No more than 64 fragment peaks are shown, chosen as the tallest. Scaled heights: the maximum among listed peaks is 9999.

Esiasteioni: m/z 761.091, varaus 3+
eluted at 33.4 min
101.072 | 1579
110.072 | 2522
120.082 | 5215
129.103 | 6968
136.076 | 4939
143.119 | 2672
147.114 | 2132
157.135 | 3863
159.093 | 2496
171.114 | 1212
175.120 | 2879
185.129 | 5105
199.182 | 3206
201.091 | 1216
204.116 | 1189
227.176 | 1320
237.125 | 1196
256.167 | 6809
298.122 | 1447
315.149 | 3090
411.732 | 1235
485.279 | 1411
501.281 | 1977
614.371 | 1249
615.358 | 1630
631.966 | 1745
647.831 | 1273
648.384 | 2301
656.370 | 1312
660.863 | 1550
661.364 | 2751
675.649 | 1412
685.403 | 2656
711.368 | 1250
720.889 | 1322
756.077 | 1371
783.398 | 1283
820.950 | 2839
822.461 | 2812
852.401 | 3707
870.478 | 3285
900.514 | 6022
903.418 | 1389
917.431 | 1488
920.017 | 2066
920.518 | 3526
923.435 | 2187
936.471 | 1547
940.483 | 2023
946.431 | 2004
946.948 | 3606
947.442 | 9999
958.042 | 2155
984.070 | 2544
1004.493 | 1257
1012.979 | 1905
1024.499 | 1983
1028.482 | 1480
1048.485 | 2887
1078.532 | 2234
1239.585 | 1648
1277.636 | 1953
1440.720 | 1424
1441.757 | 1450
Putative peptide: WQKVVTVFTEQIHALGPATR, probability 99%
Elemental formula: C105H165N29O28; Calculated monoisotopic mass: 2280.2379 Da; Matched intensity: 28%; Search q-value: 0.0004; Protein match: Hydrogenase iron-sulfur subunit (C3Y92_00570, A0A4P6HF81); Protein positions: 118-137; Neutral mass: 2280.251 Da
Ions assigned: 101.07 = imm. Q, 110.07 = imm. H, 120.08 = imm. F, 159.09 = imm. W, 175.12 = y1+, 298.12 = b2-NH3+, 315.15 = b2+, 411.73 = y8++, 501.28 = y5+, 614.37 = y6+, 685.40 = y7+, 720.89 = y13++, 820.95 = y15++, 822.46 = y8+, 870.48 = y16++, 920.02 = y17++, 920.52 = y17++ M+1, 984.07 = y18++

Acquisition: The sample: material: cells; genotype: wild type; treatment: electron donor: methanol; dose: 20 mM; medium: sulfate basal medium with cobalt and vitamin B12; time: mid-exponential phase. Proteolysis was carried out with trypsin. Fragment spectra were generated by HCD and measured on Orbitrap Exploris 480.